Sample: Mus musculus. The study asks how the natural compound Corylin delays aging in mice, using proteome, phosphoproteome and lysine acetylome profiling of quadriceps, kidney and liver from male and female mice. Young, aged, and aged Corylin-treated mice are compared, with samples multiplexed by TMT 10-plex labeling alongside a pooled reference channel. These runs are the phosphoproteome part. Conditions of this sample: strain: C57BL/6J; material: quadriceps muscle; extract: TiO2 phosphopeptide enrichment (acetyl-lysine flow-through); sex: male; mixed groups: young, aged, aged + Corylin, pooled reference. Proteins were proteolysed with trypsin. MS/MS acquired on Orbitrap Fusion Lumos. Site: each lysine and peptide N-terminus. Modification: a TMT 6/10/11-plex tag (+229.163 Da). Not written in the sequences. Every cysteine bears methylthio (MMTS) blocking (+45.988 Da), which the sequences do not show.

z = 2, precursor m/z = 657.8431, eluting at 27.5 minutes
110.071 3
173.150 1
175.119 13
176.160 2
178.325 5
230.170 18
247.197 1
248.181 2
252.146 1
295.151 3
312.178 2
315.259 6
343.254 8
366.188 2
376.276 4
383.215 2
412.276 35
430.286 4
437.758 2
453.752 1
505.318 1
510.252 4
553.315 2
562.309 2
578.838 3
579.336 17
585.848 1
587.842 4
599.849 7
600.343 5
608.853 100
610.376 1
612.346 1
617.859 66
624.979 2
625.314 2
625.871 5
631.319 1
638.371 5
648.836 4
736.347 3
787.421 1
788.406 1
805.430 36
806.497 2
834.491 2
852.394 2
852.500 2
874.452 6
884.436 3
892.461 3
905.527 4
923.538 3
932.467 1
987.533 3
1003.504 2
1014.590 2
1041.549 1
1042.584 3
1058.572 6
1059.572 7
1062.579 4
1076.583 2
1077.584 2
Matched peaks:
175.119 → y1
312.178 → y2
383.215 → y3
579.336 → y5
805.430 → y7
343.254 → b1
510.252 → b2
736.347 → b4
932.467 → b6
1003.504 → b7
295.151 → y2-17
366.188 → y3-17
562.309 → y5-17
787.421 → y7-18
788.406 → y7-17
874.452 → y8-98
412.276 → b2-98
638.371 → b4-98
834.491 → b6-98
905.527 → b7-98
1042.584 → b8-98
315.259 → a1
608.853 → prec-98(2+)
648.836 → prec-18(2+)
631.319 → internal PEPVAH
110.071 → immonium H
230.170 → intact tag
Possible sequences:
1. LS(+79.97)PEPVAHR - very high
Modifications: phosphorylation on S2
Monoisotopic mass: 1313.6696 Da
Precursor error: +1.6 ppm
Intensity explained: 63%
Bonds covered: 6 of 8
Protein: Smad nuclear-interacting protein 1 (Snip1, Q8BIZ6)
Protein positions: 32-40
Species: Mus musculus
Residues whose order the peaks leave open: P3-E4, P5-V6